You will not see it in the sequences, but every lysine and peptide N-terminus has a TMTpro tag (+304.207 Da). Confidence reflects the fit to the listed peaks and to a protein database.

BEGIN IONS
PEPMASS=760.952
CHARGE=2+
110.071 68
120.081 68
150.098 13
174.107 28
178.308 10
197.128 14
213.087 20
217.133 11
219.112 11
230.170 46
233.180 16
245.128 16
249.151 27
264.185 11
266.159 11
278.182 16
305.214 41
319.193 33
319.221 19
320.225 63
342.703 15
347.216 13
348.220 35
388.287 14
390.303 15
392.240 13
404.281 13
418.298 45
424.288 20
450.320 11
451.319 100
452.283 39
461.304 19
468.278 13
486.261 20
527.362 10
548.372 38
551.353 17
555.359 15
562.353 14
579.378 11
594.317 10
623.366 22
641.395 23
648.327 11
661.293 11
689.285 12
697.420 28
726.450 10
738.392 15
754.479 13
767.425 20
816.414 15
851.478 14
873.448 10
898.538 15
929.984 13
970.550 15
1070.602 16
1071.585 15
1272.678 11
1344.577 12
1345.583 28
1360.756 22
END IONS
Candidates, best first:
1. FVSELW[Trp->Kynurenin]K: 90%
Modifications: oxidation to kynurenine on W6
Molecular formula: C60[13C]14H115N11[15N]4O18
Calculated monoisotopic mass: 1519.8896 Da
Share of listed intensity explained: 26%
Bonds covered: 5 of 6
Protein match: Myosin-9 (Myh9, Q8VDD5)
Protein positions: 607-613
Taxon: Mus musculus
Observed mass: 1519.889 Da
Order not shown by the fragments: S3-E4
Ions assigned:
F immonium: 120.081
tag ion: 305.214
a1: 424.288
y1: 451.319
b1: 452.283
b2: 551.353
y2: 641.395
y3: 754.479
b4: 767.425
y5: 970.550

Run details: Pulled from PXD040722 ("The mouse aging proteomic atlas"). The sample comes from Mus musculus. Experimental condition: strain: C57BL/6J; genotype: wild type; mixed in run: ages 6, 15, 24 and 30 months. Protease: trypsin. Spectra from Orbitrap Fusion Lumos.